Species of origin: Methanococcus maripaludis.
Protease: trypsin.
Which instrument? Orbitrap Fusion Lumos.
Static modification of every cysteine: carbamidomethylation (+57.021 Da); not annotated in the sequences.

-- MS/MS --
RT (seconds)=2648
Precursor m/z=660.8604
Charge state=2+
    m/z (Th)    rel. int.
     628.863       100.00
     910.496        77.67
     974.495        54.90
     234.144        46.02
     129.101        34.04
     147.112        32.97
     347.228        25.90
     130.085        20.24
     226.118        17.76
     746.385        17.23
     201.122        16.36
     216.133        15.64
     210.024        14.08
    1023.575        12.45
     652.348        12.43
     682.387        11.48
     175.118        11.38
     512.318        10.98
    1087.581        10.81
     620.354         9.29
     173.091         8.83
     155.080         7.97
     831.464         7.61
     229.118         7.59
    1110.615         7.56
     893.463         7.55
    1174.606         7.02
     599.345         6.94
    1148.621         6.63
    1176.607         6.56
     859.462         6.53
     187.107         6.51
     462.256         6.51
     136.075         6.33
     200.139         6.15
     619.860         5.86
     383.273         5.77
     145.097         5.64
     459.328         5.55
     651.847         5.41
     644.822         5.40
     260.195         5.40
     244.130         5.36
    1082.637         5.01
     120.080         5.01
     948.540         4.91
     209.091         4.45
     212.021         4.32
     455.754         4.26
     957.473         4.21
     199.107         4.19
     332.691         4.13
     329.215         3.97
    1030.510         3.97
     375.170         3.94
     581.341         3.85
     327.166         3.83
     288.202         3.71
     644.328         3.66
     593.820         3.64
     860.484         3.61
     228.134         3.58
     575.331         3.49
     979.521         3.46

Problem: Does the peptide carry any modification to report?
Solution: Yes, record oxidation on M6.

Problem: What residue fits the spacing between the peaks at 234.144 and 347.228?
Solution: Subtraction gives 113.084, which matches the residue mass of leucine or isoleucine (L/I) (113.084).

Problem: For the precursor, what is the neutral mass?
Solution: The neutral mass is 1319.706 Da, from (m/z − 1.00728) × 2.

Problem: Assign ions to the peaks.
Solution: 628.863 precursor-64^2+, 910.496 b8-64, 974.495 b8, 234.144 y2, 129.101 y1-18, 147.112 y1, 347.228 y3, 130.085 y1-17, 746.385 b6, 216.133 y2-18, 1023.575 b9-64, 652.348 precursor-17^2+, 682.387 b6-64, 512.318 b4, 1087.581 b9, 1110.615 b10-64, 1174.606 b10, 599.345 b5, 859.462 b7, 462.256 y4, 383.273 b3, 651.847 precursor-18^2+, 957.473 b8-17, 329.215 y3-18, 581.341 b5-18, 575.331 y5

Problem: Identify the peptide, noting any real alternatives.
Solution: {"RLIESM[+15.9949]LDLSK": "99%"}

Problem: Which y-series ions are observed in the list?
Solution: y1, y2, y3, y4 and y5.

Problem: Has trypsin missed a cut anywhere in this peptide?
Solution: It contains 1, located after R1.